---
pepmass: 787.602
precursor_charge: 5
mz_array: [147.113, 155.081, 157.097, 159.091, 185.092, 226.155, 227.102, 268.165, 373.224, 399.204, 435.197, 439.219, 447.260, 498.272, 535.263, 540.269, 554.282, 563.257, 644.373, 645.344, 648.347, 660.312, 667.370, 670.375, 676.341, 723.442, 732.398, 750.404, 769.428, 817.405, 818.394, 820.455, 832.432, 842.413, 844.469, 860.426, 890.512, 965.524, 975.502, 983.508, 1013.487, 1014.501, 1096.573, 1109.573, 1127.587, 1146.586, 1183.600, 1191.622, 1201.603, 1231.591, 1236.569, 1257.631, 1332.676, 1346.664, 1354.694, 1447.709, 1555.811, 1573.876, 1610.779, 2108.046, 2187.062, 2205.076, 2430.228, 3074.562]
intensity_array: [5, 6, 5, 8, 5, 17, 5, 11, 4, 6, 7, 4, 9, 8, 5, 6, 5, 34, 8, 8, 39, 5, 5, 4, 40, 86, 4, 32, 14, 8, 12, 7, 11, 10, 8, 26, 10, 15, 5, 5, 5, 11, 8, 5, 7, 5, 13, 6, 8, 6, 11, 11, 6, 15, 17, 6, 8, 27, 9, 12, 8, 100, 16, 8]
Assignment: YRDQIPSPGLMVFPKPPSALEYTYSMSKPLTYEK (confidence 99%)
Theoretical neutral mass: 3932.9733 Da | Neutral mass: 3932.974 Da
Assignments: 2205.08 y19+, 676.34 b5+, 648.35 a5+, 563.26 b4+, 750.40 y6+, 860.43 b7+, 226.16 internal PK, 2430.23 y21+, 1346.66 y11+, 965.52 y8+, 1183.60 y10+, 2108.05 y18+, 832.43 a7+, 1014.50 b9+, 1257.63 y33+++, 268.17 internal PGL, 842.41 b7-H2O+, 1610.78 y13+, 2187.06 y19-H2O+, 645.34 internal PGLMVF, 3074.56 y27+, 498.27 internal PGLMV, 1096.57 y9+, 1127.59 b10+, 435.20 b3+, 155.08 internal PG, 399.20 internal PGLM, 1447.71 y12+, 540.27 y4+, 147.11 y1+, 157.10 internal PS-CO, 535.26 a4+, 185.09 internal PS, 1109.57 b10-H2O+, 732.40 b20+++, 373.22 internal FPK, 439.22 y3+

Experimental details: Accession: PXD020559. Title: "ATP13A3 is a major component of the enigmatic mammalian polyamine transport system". Derived from Cricetulus griseus. The sample: strain: CHO cells; material: cells; extract: membrane fraction. Peptides were produced with trypsin as the protease. The instrument used was Q Exactive HF. Fragments with a clear isotope pattern were recalculated as singly charged ions.